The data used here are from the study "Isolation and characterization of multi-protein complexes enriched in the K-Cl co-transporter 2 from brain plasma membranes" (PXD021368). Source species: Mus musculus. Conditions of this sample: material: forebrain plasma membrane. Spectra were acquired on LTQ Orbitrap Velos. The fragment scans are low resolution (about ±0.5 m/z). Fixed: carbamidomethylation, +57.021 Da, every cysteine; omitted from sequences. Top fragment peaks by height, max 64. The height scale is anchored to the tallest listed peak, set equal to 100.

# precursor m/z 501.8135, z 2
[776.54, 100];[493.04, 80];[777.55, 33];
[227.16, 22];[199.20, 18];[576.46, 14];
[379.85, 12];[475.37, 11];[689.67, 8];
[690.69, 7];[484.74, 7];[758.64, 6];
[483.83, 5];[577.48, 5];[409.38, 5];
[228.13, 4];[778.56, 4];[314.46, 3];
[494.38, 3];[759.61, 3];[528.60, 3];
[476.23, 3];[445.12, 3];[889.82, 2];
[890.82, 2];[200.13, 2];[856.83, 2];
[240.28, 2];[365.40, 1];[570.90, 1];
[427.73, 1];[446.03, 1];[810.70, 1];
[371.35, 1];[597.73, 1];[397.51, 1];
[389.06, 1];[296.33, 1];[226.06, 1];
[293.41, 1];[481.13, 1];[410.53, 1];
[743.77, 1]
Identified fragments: 689.67 is y5 | 776.54 is y6 +S | 889.82 is y7 +I | 314.46 is b3 +LIS | 758.64 is y6-H2O | 379.85 is y6-H2O^2+ | 199.20 is a2 | 493.04 is parent-H2O^2+ | 777.55 is y6 13C
Putative peptide: LISRILCK - 30%; else other - 70%